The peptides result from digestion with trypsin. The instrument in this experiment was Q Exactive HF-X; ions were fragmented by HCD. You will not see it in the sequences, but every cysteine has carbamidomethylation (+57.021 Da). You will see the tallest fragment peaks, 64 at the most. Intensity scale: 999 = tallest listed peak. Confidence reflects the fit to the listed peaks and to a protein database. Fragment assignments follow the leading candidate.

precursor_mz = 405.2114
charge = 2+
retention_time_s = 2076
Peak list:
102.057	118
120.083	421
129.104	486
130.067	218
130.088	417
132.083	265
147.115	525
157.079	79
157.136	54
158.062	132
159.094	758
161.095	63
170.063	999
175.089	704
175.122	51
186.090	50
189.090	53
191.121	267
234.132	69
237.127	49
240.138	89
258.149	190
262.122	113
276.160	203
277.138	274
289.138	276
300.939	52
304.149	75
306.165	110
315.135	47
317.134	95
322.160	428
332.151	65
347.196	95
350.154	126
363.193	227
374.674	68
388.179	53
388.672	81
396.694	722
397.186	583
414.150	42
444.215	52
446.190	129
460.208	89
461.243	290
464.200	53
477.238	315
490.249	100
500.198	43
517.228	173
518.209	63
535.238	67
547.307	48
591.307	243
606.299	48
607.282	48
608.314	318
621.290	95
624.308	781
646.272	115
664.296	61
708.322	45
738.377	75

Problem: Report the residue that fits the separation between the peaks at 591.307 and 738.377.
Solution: The gap equals 147.070 and corresponds to phenylalanine (F), which has a residue mass of 147.068.

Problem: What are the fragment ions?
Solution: imm F 120.08, y1-NH3 130.09, y1 147.12, a2 191.12, prec-NH3(2+) 396.69, y5 591.31, y6 738.38

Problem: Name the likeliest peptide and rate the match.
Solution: AFDESLK (prob. 0.90)

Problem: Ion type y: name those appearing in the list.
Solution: y1, y5 and y6.